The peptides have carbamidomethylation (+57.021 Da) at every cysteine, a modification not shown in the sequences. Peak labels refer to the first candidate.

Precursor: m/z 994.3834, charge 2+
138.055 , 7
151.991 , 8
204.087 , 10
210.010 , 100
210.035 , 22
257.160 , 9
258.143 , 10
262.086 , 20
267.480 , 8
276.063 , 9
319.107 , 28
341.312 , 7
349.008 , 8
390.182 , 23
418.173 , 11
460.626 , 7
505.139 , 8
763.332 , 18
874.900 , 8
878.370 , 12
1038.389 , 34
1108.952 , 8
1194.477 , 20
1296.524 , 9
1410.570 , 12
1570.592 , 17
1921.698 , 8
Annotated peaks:
m/z 257.160: y2-H2O+
m/z 258.143: y2-NH3+
m/z 262.086: b2+
m/z 276.063: int. CD
m/z 319.107: b3+
m/z 390.182: a4+
m/z 418.173: b4+
m/z 763.332: y7+
m/z 878.370: y8+
m/z 1038.389: y9+
m/z 1194.477: y11+
m/z 1410.570: y13+
m/z 1570.592: y14+
Interpretation: CTGVCDTGVCDGGDCVQK, strong
PTMs: only the fixed ones
Calculated monoisotopic mass: 1986.7540 Da
Intensity explained: 51%
Backbone bonds with an ion: 8 of 17
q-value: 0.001
Protein: Protein psiH (psiH, Q94494)
Residues the ladder does not order: C1-T2, D6-T7, G8-V9, G12-K18

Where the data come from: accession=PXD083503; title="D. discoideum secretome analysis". Sample organism: Dictyostelium discoideum. The sample: material: culture supernatant (secretome); treatment: starvation; time: 6 h; medium: phosphate buffer-sorbitol with 100 µM CaCl2. The proteins had been digested by trypsin. Instrument = Q Exactive.